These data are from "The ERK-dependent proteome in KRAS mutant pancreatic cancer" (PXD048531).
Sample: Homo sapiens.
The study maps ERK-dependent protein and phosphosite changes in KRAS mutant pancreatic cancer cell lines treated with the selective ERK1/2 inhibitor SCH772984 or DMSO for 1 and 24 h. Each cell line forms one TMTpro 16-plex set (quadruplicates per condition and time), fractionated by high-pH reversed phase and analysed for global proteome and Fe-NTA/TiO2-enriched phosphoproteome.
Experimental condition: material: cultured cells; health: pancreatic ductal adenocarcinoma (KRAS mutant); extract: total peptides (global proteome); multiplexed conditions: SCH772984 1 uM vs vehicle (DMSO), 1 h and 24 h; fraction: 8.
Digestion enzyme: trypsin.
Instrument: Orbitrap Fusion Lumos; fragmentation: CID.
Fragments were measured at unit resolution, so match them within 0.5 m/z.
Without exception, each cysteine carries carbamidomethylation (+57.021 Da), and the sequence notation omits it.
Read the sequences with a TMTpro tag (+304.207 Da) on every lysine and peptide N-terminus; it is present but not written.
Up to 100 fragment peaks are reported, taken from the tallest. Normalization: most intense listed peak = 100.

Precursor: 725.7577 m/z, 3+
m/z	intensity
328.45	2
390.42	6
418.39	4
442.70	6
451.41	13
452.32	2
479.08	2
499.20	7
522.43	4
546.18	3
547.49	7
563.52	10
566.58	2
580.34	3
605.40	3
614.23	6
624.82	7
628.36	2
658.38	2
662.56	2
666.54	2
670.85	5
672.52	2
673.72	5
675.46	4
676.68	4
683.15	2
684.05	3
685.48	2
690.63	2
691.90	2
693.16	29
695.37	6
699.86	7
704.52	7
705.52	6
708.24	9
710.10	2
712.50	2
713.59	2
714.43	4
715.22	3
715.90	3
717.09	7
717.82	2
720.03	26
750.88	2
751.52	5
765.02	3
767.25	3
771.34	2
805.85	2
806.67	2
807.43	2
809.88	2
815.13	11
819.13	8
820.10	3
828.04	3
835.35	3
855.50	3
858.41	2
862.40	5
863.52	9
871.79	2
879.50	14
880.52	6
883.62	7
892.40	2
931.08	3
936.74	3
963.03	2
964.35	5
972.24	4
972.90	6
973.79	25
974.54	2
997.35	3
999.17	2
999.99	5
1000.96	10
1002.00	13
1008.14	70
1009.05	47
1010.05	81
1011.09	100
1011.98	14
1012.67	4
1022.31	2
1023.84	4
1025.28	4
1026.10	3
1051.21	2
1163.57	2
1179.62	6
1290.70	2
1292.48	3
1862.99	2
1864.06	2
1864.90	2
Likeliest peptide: LEQCNTELKK (confidence 0.90)
Molecular formula: C76[13C]21H166N18[15N]6O28S | Monoisotopic mass: 2174.2551 Da | Mass error: -1.7 ppm | Explained intensity: 15% | Bond coverage: 8 of 9 | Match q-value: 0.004 | Source protein: Structural maintenance of chromosomes protein 3 (SMC3, Q9UQE7) | Protein positions: 969-978 | Taxon: Homo sapiens | Precursor neutral mass: 2174.251 Da | Order not shown by the fragments: C4-N5
Explained peaks: 451.41 is y1; 883.62 is y2; 563.52 is y4(2+); 614.23 is y5(2+); 815.13 is y8(2+); 879.50 is y9(2+); 418.39 is b1; 547.49 is b2; 675.46 is b3; 1179.62 is b7; 390.42 is a1; 720.03 is precursor-18(3+); 452.32 is y1+i